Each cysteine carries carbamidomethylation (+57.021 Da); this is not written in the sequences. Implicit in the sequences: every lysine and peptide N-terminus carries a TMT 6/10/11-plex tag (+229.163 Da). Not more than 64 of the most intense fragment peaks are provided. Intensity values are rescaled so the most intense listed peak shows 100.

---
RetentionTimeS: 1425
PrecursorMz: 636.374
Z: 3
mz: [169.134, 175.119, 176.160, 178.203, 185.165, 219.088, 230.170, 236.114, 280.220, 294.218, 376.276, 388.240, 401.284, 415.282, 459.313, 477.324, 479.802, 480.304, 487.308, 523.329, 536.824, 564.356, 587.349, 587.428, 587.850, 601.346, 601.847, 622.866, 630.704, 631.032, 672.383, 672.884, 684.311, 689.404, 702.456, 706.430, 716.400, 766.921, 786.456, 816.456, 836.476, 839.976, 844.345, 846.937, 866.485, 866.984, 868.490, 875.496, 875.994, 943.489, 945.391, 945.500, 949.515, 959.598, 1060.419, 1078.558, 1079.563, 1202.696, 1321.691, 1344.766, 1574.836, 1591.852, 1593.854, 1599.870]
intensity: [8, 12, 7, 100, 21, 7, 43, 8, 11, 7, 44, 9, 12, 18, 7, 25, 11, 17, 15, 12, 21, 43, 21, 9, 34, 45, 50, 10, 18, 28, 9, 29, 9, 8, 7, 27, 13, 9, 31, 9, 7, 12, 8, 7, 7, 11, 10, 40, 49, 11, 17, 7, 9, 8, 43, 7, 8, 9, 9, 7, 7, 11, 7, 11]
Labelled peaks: 376.276 (y1+ +K), 477.324 (y2+ +T), 564.356 (y3+ +S), 706.430 (y5+ +AA), 949.515 (y7+ +NE), 1078.558 (y8+ +E), 587.428 (b1+ +K), 294.218 (b1++), 415.282 (b3++ +LE), 479.802 (b4++ +E), 536.824 (b5++ +N), 601.346 (b6++ +E), 672.383 (b8++ +AA), 459.313 (y2-H2O+), 689.404 (y5-NH3+), 630.704 (precursor-NH3+++), 230.170 (cleaved tag), 601.847 (b6++ isotope), 1079.563 (y8+ isotope)
Candidate: KLEENEAASTK
How sure: very strong, 99%
Chemical formula: C74[13C]12H146N17[15N]3O27 | Theoretical neutral mass: 1906.0980 Da | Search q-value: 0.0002 | Organism: Mus musculus | Precursor neutral mass: 1906.100 Da | Stretches of unproven order: L2-E3

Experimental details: The sample originates from Mus musculus. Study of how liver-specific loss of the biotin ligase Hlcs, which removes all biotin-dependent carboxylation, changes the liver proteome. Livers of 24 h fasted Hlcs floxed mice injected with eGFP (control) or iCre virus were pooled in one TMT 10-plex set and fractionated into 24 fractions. Proteolysis was carried out with trypsin. Acquisition details: instrument Orbitrap Fusion Lumos, fragmentation HCD.